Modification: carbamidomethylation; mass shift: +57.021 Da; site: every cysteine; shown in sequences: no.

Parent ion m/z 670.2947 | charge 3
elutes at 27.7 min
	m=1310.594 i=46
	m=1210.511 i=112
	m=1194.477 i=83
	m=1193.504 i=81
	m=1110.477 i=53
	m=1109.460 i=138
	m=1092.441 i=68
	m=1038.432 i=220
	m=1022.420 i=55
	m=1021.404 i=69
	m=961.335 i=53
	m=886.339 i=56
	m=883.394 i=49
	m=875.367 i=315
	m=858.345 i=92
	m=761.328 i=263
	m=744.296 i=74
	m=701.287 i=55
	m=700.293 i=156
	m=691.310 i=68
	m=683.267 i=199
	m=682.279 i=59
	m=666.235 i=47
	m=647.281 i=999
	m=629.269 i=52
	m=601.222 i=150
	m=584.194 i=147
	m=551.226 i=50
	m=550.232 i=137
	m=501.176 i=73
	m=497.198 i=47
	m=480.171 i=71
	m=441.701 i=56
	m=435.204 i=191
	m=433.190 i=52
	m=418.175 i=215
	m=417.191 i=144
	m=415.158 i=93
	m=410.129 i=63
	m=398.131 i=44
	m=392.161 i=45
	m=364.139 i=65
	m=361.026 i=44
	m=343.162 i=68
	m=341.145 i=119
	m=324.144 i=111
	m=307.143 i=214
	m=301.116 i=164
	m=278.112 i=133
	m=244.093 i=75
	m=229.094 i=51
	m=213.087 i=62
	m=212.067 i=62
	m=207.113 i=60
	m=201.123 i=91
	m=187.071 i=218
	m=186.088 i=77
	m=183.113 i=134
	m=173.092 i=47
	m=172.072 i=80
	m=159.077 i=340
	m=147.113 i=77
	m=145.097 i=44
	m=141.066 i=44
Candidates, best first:
1) DANGNEVVTAYNNPDQCK 0.99
PTMs: only the fixed ones; Formula: C81H125N25O33S; Calculated mass: 2007.8592 Da; Intensity explained: 82%; Precursor neutral mass: 2007.862 Da
Labelled peaks: 145.097 = int. TA-28 | 147.113 = y1 | 159.077 = a2 | 172.072 = int. NG | 173.092 = int. TA | 183.113 = int. VT-18 | 186.088 = int. AN | 187.071 = b2 | 201.123 = int. VT | 213.087 = int. PD | 229.094 = int. NN | 244.093 = int. NE | 278.112 = int. YN | 301.116 = b3 | 307.143 = y2 | 324.144 = y5^2 | 341.145 = int. PDQ | 343.162 = int. NEV | 415.158 = int. NGNE | 417.191 = y3-18 | 418.175 = y3-17 | 435.204 = y3 | 501.176 = int. PDQC | 550.232 = y4 | 584.194 = b6-17 | 601.222 = b6 | 629.269 = y5-18 | 647.281 = y5 | 682.279 = b7-18 | 683.267 = b7-17 | 700.293 = b7 | 744.296 = y6-17 | 761.328 = y6 | 858.345 = y7-17 | 875.367 = y7 | 1021.404 = y8-17 | 1038.432 = y8 | 1092.441 = y9-17 | 1109.460 = y9 | 1210.511 = y10

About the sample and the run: The digestion used trypsin. Fragmentation method: HCD.